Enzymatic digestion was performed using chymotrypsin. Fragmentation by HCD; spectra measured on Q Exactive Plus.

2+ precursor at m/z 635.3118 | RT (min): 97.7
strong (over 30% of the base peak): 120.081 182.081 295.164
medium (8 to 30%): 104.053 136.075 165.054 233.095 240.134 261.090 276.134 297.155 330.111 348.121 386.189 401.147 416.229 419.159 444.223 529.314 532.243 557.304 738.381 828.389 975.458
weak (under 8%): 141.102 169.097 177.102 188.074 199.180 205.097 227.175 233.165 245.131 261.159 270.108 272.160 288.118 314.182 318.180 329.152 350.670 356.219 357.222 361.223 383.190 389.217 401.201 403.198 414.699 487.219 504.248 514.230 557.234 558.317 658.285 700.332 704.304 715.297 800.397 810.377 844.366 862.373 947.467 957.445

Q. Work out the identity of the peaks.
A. y1 +Y (182.08), y2 +L (295.16), y7 (738.38), b2 +ME (261.09), b3 +S (348.12), b4 +A (419.16), b5 +L (532.24), b7 +PA (700.33), b9 +AG (828.39), b10 +F (975.46), b3-18 (330.11), b4-18 (401.15), b5-18 (514.23), b9-18 (810.38), b10-18 (957.45), a2 (233.10), a5 (504.25), a9 (800.40), a10 (947.47), int. PA-28 (141.10), int. PA (169.10), int. GF-28 (177.10), int. GF (205.10), int. FL-28 (233.17), int. PAA (240.13), int. FL (261.16), int. ESA-18 (270.11), int. SAL (272.16), int. AGF (276.13), int. ESA (288.12), int. PAAG (297.16), int. GFL (318.18), int. AGFL (389.22), int. ESAL (401.20), int. PAAGF (444.22), int. PAAGFL (557.30), immonium M (104.05), immonium F (120.08), immonium Y (136.08)

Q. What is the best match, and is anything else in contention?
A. MESALPAAGFLY
ID confidence: 99%

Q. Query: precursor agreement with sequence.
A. The calculated m/z equals 635.3128; accordingly, the error equals -1.6 ppm.

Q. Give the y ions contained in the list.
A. y1, y2 and y7.